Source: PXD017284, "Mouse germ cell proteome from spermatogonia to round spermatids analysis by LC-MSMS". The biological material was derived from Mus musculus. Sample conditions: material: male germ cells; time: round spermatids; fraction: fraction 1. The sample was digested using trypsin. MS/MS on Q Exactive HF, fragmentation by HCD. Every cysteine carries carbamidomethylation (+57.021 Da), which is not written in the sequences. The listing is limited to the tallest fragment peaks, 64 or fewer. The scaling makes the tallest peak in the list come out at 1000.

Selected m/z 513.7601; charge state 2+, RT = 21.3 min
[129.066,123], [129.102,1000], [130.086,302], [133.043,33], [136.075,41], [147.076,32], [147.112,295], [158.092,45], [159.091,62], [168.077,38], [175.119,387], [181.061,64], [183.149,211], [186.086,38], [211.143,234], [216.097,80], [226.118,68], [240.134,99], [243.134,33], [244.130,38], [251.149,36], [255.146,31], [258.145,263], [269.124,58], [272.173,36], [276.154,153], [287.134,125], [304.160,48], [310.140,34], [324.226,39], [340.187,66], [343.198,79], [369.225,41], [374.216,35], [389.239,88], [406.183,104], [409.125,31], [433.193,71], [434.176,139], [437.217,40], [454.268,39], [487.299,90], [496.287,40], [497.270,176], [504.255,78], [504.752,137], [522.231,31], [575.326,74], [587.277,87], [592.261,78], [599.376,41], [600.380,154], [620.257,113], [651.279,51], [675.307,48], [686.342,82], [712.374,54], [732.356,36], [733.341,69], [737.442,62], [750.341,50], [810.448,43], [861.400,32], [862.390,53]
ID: ECHLLQAR [0.90] or QGQHWLEK isolated at M+1 [0.05]
Modified residues: only the fixed ones; Chemical formula: C42H71N15O13S; Theoretical neutral mass: 1025.5076 Da; Error: -1.9 ppm; Matched intensity: 16%; Cleavages seen: 5 of 7; Source protein: RIMS-binding protein 3 (Rimbp3, Q3V0F0); Taxon: Mus musculus; Order not fixed by the main ion series: E1-C2, Q6-A7
Fragment annotation (top candidate):
[129.066,123] (?), [129.102,1000] (?), [130.086,302] (?), [133.043,33] (imm C(cam)), [136.075,41] (?), [147.076,32] (?), [147.112,295] (?), [158.092,45] (y(1)-NH3), [159.091,62] (?), [168.077,38] (?), [175.119,387] (y(1)), [181.061,64] (?), [183.149,211] (?), [186.086,38] (?), [211.143,234] (?), [216.097,80] (?), [226.118,68] (?), [240.134,99] (?), [243.134,33] (?), [244.130,38] (?), [251.149,36] (?), [255.146,31] (?), [258.145,263] (?), [269.124,58] (?), [272.173,36] (?), [276.154,153] (?), [287.134,125] (?), [304.160,48] (?), [310.140,34] (?), [324.226,39] (?), [340.187,66] (?), [343.198,79] (?), [369.225,41] (y(6)²⁺), [374.216,35] (y(3)), [389.239,88] (?), [406.183,104] (?), [409.125,31] (b(3)-H2O), [433.193,71] (?), [434.176,139] (?), [437.217,40] (?), [454.268,39] (?), [487.299,90] (y(4)), [496.287,40] (?), [497.270,176] (?), [504.255,78] (?), [504.752,137] (precursor-H2O²⁺), [522.231,31] (?), [575.326,74] (?), [587.277,87] (?), [592.261,78] (?), [599.376,41] (?), [600.380,154] (y(5)), [620.257,113] (?), [651.279,51] (?), [675.307,48] (?), [686.342,82] (?), [712.374,54] (?), [732.356,36] (?), [733.341,69] (?), [737.442,62] (y(6)), [750.341,50] (?), [810.448,43] (?), [861.400,32] (?), [862.390,53] (?)